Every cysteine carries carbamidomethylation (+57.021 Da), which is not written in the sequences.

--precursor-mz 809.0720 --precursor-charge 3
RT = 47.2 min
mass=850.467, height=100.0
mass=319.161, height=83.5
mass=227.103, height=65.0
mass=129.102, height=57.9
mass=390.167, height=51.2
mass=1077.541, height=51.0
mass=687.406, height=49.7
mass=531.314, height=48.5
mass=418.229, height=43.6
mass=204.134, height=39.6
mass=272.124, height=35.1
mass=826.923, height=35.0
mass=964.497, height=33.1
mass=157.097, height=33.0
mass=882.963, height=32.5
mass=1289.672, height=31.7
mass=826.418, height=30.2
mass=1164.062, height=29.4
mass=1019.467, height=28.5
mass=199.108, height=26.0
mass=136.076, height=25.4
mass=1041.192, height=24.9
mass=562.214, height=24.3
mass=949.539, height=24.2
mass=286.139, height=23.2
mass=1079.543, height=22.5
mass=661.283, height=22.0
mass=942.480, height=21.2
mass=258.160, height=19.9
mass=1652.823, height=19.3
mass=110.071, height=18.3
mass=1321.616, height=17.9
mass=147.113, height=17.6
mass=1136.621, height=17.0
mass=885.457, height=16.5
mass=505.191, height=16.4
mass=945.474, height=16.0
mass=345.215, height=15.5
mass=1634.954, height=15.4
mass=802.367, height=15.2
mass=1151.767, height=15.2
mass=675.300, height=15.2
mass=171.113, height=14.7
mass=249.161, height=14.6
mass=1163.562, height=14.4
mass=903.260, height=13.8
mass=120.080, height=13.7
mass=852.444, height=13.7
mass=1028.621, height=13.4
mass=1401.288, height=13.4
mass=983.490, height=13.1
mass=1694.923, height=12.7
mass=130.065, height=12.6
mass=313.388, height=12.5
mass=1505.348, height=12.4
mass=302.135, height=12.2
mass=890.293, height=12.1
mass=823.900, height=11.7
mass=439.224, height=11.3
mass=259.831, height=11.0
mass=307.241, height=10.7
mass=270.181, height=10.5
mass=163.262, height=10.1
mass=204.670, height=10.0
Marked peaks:
* 147.113 = y1 +K
* 204.134 = y2 +G
* 319.161 = y3 +N[Deamidated]
* 418.229 = y4 +V
* 531.314 = y5 +L
* 687.406 = y7 +GV
* 850.467 = y8 +Y
* 949.539 = y9 +V
* 826.418 = y15++
* 882.963 = y16++ +I
* 964.497 = y17++ +Y
* 1077.541 = y19++ +PE
* 1163.562 = y21++ +GD
* 157.097 = b2 +VG
* 272.124 = b3 +D
* 661.283 = b6 +PEY
* 302.135 = y3-NH3
* 129.102 = a2
* 199.108 = int(PE-CO)
* 227.103 = int(PE)
* 270.181 = int(GVL)
* 390.167 = int(PEY)
* 505.191 = int(DPEY)
* 136.076 = Imm-Y
* 826.923 = y15++ isotope
* 1164.062 = y21++ isotope
Sequence: VGDPEYISGEKDWVYGVLVN[Deamidated]GK, probability 0.99
Modified residues: deamidation on N20; Elemental formula: C111H165N25O36; Calculated mass: 2424.1849 Da; Precursor mass error: +3.8 ppm; Observed mass: 2424.194 Da; Stretches of unproven order: P4-E5, S8-W13, G16-V17

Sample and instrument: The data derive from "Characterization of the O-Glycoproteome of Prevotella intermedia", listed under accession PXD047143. Sample source (organism): Prevotella intermedia ATCC 25611 = DSM 20706. Proteins were cut into peptides with trypsin. The spectra were recorded on Orbitrap Fusion Lumos.